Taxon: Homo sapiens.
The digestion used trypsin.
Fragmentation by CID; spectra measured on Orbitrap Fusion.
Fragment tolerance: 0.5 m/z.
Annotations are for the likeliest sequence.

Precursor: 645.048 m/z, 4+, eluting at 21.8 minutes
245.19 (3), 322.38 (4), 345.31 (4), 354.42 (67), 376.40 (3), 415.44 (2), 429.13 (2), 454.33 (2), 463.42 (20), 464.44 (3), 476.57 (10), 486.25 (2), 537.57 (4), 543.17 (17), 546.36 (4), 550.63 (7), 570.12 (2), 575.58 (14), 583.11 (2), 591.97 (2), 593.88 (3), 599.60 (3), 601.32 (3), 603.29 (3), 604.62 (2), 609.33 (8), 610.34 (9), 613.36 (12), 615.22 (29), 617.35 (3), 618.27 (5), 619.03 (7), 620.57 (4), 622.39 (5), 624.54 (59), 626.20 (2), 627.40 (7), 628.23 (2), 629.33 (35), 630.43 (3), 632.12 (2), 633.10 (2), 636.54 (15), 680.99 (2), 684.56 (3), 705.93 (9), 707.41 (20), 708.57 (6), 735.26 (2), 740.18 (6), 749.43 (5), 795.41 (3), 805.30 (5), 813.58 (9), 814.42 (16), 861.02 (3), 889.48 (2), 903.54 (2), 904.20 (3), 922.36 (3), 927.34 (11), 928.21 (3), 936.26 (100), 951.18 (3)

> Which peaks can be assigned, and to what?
[(376.40, "y1"), (463.42, "y2"), (610.34, "y3"), (707.41, "y4"), (354.42, "y4^2"), (476.57, "y6^2"), (609.33, "y8^2"), (861.02, "y12^2"), (454.33, "b2"), (543.17, "b11^3"), (575.58, "b12^3"), (936.26, "b13^2"), (624.54, "b13^3"), (705.93, "b15^3"), (927.34, "b13-NH3^2 or b13-H2O^2"), (464.44, "y2 iso1"), (708.57, "y4 iso1")]

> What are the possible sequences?
1) (tmt)-SHENC(cam)NQNM(ox)HEPFPM(ox)SK(tmt), 0.99